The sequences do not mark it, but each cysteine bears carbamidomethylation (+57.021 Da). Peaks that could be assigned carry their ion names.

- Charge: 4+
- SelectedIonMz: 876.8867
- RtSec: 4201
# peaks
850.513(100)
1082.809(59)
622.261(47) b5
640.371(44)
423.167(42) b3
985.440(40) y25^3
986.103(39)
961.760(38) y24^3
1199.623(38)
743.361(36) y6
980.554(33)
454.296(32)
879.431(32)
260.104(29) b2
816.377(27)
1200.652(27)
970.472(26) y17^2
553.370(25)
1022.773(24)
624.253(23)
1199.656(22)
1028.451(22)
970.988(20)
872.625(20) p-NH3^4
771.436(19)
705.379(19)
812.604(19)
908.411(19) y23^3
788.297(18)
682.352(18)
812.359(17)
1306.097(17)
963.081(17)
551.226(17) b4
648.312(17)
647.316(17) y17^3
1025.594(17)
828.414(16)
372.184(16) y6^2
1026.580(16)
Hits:
- CVYQACNYEETFPHICAALGDYVHACSLR 0.90
Modifications: only the fixed ones
Chemical formula: C151H222N42O47S4
Calculated mass: 3503.5155 Da
Error: +0.6 ppm
Bond coverage: 7 of 28
From protein: Mucin-6 (MUC6, Q6W4X9)
Protein positions: 618-646
Species: Homo sapiens
Neutral mass: 3503.518 Da
Residues whose order the peaks leave open: C1-V2, N7-F12, P13-V23, H24-R29

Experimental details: In terms of species, the sample is from Homo sapiens. Conditions of this sample: material: esophagogastric junction tissue. For digestion, trypsin was used. The mass spectrometer used for acquisition was autoflex.